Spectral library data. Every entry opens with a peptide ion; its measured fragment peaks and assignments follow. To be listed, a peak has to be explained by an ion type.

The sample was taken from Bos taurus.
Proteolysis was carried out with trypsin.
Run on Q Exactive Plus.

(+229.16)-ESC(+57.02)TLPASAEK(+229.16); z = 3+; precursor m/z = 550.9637
• {230.170, 100} <tag ion>
• {238.117, 10} <internal PAS-H2O>
• {256.129, 8} <internal PAS>
• {359.211, 14} <b1+>
• {376.276, 42} <y1+>
• {416.240, 9} <y6++>
• {446.243, 12} <b2+>
• {505.317, 25} <y2+>
• {576.354, 18} <y3+>
• {578.281, 8} <a3+>
• {606.274, 25} <b3+>
• {663.390, 27} <y4+>
• {679.330, 16} <a4+>
• {689.310, 18} <b4-H2O+>
• {707.322, 46} <b4+>
• {734.422, 19} <y5+>
• {792.413, 12} <a5+>
• {820.401, 18} <b5+>
• {831.475, 24} <y6+>
Reliability: secure